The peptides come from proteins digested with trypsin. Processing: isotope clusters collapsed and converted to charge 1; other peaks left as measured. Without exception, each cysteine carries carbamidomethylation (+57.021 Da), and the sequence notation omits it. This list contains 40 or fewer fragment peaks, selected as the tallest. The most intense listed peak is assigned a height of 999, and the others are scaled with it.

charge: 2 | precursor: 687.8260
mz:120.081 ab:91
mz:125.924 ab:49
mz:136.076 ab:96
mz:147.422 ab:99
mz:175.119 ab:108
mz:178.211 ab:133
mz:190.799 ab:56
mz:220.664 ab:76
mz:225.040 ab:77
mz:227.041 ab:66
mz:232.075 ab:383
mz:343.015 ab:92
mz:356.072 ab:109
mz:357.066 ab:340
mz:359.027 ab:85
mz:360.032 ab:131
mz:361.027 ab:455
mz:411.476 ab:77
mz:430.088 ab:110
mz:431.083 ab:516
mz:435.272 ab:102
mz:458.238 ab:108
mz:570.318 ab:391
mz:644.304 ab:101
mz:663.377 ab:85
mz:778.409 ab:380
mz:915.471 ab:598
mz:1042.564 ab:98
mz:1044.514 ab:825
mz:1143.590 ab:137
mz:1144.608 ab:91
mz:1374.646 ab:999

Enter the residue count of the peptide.
The peptide is 11 residues long.

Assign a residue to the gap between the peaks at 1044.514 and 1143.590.
The difference is 99.076, which corresponds to valine (V), residue mass 99.068.

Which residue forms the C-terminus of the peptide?
Arginine [R].

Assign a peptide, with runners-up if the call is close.
ACVEHDLDFLR
Confidence: 99%
Competing matches: none close

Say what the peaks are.
* 1374.646 = precursor
* 1044.514 = y8
* 915.471 = y7
* 232.075 = b2
* 778.409 = y6
* 1143.590 = y9
* 175.119 = y1
* 458.238 = y7++
* 435.272 = y3
* 120.081 = Imm-F
* 663.377 = y5

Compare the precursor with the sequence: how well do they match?
Calculation gives m/z 687.8272, hence an error of -1.7 ppm.